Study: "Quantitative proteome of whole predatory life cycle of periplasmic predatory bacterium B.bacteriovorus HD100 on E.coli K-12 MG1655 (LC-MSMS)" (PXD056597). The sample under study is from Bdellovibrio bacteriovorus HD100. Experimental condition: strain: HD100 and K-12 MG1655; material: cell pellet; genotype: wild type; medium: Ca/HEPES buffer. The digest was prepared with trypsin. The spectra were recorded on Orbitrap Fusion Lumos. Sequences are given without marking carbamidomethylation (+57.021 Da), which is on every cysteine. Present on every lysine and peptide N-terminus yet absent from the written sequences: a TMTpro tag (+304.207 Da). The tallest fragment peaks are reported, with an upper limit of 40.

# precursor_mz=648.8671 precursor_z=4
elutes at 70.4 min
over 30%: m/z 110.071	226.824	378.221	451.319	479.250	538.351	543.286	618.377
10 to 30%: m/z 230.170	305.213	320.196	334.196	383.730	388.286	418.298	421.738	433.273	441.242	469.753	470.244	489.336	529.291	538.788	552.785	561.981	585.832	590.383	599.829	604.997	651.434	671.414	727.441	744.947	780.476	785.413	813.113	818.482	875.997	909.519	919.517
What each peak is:
451.319  y1+ +K
538.351  y2+ +S
651.434  y3+ +L
780.476  y4+ +E
909.519  y5+ +E
671.414  y6++ +K
744.947  y7++ +F
818.482  y8++ +F
875.997  y9++ +D
919.517  y10++ +S
418.298  b1+ +L
489.336  b2+ +A
618.377  b3+ +E
378.221  b4++ +H
421.738  b5++ +S
479.250  b6++ +D
552.785  b7++ +F
561.981  b9+++ +FK
604.997  b10+++ +E
470.244  b6-H2O++
590.383  a3+
727.441  int(FFK)
110.071  Imm-H
305.213  intact tag
Candidates, best first: {"LAEHSDFFKEELSK": 0.99}
Molecular formula: C100[13C]21H189N21[15N]6O34 | Calculated mass: 2591.4417 Da | Explained intensity: 65% | Bonds covered: 13 of 13 | Residues the ladder does not order: none